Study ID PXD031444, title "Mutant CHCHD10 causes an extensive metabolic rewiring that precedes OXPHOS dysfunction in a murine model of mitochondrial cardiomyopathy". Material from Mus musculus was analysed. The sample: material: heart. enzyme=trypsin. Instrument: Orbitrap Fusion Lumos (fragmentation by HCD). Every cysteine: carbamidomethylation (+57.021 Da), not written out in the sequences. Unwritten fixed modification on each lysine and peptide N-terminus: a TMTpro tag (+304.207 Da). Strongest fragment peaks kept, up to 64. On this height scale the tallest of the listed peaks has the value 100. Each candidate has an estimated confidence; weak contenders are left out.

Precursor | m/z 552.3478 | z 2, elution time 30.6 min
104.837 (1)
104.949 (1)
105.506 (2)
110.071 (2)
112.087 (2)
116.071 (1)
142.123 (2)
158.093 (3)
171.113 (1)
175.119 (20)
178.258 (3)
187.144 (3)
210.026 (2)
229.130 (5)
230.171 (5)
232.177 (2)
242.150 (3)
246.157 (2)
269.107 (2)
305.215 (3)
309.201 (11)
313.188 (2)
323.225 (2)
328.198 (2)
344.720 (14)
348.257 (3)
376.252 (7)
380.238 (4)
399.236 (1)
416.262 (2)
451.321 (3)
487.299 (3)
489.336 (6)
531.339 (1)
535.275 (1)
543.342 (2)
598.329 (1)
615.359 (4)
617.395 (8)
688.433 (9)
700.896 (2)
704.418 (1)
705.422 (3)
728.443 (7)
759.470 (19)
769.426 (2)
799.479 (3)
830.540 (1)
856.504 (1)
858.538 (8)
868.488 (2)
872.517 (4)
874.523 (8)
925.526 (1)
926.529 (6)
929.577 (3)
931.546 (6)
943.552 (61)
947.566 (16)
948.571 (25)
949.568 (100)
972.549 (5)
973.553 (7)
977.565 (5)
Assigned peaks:
175.119  y1 +R
246.157  y2 +A
416.262  y4 +AV
487.299  y5 +A
615.359  y6 +Q
728.443  y7 +L
376.252  b1 +A
489.336  b2 +L
617.395  b3 +Q
688.433  b4 +A
759.470  b5 +A
858.538  b6 +V
929.577  b7 +A
158.093  y1-NH3
229.130  y2-NH3
328.198  y3-NH3
399.236  y4-NH3
598.329  y6-NH3
348.257  a1
830.540  a6
543.342  precursor-H2O²⁺
242.150  int AAV
313.188  int LQA
112.087  Imm-R-NH3
305.215  cleaved tag
Putative peptide: ALQAAVAR
Conf.: firm, 99%
Modifications: only the fixed ones; Elemental formula: C42[13C]7H87N13[15N]2O13; Error: +2.5 ppm; Explained intensity: 28%; Backbone bonds with an ion: 7 of 7; Source protein: Titin (Ttn, A2ASS6); Taxon: Mus musculus; Precursor neutral mass: 1102.681 Da; Stretches of unproven order: none